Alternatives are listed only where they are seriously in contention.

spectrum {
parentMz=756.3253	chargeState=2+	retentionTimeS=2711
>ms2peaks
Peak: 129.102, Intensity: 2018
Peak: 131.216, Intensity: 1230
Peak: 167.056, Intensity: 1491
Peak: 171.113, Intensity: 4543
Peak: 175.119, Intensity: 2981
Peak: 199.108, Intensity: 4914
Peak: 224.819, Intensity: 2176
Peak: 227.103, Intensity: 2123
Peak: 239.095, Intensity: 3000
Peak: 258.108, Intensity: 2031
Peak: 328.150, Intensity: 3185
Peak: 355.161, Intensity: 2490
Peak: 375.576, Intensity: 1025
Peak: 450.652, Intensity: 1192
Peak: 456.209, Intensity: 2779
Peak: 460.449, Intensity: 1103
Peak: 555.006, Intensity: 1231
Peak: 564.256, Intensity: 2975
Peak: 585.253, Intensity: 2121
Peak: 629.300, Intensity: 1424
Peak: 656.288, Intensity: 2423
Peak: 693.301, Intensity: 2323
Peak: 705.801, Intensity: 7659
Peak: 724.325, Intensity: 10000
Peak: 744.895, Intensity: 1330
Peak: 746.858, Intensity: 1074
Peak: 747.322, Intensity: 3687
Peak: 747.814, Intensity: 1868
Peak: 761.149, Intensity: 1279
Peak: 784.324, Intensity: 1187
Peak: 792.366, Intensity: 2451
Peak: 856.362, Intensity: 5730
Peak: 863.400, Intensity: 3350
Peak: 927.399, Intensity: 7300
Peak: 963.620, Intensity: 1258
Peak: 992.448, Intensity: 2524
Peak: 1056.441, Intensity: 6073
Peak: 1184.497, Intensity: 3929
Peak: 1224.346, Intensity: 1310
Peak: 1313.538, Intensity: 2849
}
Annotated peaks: 175.119 y1, 564.256 y4, 693.301 y5, 856.362 y6, 927.399 y7, 1056.441 y8, 1184.497 y9, 1313.538 y10, 705.801 y11^2, 199.108 b2, 328.150 b3, 456.209 b4, 585.253 b5, 656.288 b6, 629.300 y5-CH4SO, 792.366 y6-CH4SO, 863.400 y7-CH4SO, 992.448 y8-CH4SO, 171.113 a2, 724.325 p-CH4SO^2, 747.322 p-H2O^2, 747.814 p-NH3^2, 227.103 int(PE), 258.108 int(EQ), 355.161 int(PEQ)
Top hit: TPEQEAYENQM[Oxidation]R
ID confidence: high, 99%
Modified residues: oxidation on M11
Calculated mass: 1510.6358 Da
Share of listed intensity explained: 81%
Cleavages seen: 9 of 11
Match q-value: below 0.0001
From protein: glycogenin glucosyltransferase (Gyg, A0A0B4LFW5)
Position in protein: 515-526
Protein's organism: Drosophila melanogaster

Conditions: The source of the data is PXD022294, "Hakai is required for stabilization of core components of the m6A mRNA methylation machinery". Species of origin: Drosophila melanogaster. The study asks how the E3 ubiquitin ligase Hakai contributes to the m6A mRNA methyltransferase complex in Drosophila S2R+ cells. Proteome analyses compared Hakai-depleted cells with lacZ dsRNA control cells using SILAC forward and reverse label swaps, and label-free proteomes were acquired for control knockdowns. Conditions of this sample: strain: S2R+; material: cells; genotype: control knockdown (lacZ dsRNA). The proteins underwent trypsin digestion. Instrument: Q Exactive Plus; fragmentation: HCD.